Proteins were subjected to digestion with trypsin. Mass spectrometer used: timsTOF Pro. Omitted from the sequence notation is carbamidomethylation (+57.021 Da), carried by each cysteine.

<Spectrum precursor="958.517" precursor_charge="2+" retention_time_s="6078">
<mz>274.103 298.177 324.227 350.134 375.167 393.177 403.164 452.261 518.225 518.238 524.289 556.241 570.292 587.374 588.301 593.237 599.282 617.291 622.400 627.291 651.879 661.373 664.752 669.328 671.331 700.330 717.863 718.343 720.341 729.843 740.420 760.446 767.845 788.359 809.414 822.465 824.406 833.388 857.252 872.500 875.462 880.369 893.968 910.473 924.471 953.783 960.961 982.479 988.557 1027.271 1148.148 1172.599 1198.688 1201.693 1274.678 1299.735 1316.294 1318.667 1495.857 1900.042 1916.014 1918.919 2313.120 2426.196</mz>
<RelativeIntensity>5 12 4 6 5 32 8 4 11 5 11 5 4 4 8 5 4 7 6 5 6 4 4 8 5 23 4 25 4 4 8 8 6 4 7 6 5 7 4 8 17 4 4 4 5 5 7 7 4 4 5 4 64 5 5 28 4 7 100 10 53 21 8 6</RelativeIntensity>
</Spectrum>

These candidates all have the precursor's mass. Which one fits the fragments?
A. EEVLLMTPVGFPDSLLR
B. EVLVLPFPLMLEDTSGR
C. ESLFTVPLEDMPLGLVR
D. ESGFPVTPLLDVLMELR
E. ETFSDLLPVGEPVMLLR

D
Totals of matched b and y ions: 0 for A, 0 for B, 0 for C, 11 for D and 0 for E.

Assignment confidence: highly likely, 90%
Also possible: ESGFPVTPLLDVIMELR (less likely, 10%)
Ion assignments for the first candidate: b3 = 274.103, int. PVT = 298.177, int. PLL = 324.227, b4-H2O = 403.164, b5 = 518.225, b6-H2O = 599.282, b6 = 617.291, y5 = 661.373, b7-H2O = 700.330, b7 = 718.343, y6 = 760.446, y7 = 875.462, b9-H2O = 910.473, y8 = 988.557, y10 = 1198.688, y11 = 1299.735, y13 = 1495.857, parent = 1916.014